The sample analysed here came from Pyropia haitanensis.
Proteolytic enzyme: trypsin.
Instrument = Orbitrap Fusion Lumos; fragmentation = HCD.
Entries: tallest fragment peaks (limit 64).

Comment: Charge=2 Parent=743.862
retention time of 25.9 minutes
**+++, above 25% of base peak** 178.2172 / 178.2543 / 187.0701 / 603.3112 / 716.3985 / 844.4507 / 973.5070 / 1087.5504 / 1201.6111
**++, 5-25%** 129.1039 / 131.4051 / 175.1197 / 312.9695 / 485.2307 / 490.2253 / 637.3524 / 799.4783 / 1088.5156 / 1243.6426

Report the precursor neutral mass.
1485.709 Da, the result of (m/z minus 1.00728) times 2.

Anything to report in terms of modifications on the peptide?
Modifications to report: none.

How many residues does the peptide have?
13 amino acid residues.

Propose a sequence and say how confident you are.
DAVNNEQLLDAER - 99%

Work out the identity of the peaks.
175.12 is y(1); 490.23 is y(4); 603.31 is y(5); 716.40 is y(6); 844.45 is y(7); 973.51 is y(8); 1087.55 is y(9); 187.07 is b(2)

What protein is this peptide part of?
Uncharacterized protein (I4F81_009159, A0ACC3C8M5, Pyropia yezoensis), residues 349 to 361.